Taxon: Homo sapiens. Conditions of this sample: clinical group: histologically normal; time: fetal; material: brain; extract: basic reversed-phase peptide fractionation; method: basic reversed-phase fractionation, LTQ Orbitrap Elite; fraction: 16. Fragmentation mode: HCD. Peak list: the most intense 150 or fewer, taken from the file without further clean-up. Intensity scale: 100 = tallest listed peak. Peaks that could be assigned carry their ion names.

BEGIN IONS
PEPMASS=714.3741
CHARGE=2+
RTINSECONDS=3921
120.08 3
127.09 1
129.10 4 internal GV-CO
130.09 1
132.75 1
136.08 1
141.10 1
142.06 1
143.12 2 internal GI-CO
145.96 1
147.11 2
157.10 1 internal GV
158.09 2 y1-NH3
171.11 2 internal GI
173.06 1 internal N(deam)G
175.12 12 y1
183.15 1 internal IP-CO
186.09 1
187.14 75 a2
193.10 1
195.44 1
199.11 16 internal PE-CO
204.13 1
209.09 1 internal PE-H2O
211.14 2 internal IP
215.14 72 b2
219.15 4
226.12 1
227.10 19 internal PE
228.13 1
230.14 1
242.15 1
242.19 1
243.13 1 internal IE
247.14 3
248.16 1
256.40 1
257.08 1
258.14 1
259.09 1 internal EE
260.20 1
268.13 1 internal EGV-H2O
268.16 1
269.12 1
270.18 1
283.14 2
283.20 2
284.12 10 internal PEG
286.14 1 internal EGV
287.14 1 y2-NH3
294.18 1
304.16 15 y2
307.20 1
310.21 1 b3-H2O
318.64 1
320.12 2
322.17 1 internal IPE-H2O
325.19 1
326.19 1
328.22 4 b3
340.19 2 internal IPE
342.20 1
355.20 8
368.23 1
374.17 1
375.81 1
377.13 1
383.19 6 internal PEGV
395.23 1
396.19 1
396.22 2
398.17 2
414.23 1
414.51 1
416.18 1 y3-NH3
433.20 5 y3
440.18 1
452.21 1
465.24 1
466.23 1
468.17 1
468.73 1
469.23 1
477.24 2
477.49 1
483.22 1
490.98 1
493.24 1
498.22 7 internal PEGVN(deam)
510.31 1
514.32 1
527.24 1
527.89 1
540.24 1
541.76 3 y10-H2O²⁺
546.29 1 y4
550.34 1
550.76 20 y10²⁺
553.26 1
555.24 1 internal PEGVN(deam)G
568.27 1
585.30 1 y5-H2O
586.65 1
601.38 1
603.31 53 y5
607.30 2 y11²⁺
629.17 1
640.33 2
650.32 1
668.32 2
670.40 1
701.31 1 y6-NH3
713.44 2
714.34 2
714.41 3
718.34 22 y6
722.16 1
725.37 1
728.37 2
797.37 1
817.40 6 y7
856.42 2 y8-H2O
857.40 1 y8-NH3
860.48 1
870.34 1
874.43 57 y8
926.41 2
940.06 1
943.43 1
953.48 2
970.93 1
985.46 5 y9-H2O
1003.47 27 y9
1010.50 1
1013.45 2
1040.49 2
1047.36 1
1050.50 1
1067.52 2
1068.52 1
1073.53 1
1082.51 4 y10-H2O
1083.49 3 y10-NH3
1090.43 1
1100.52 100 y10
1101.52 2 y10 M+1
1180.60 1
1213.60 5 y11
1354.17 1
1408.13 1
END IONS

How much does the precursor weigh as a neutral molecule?
The calculation (m/z − 1.00728) × 2 returns 1426.734 Da.

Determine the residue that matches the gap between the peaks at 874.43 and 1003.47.
The residue matching the gap of 129.04 is glutamate (E), residue mass 129.04.

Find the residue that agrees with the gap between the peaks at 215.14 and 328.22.
Here the gap is 113.08, a match for leucine or isoleucine (L/I) with its residue mass of 113.08.

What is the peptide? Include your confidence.
TLIPEGVN(deam)GIEER - confident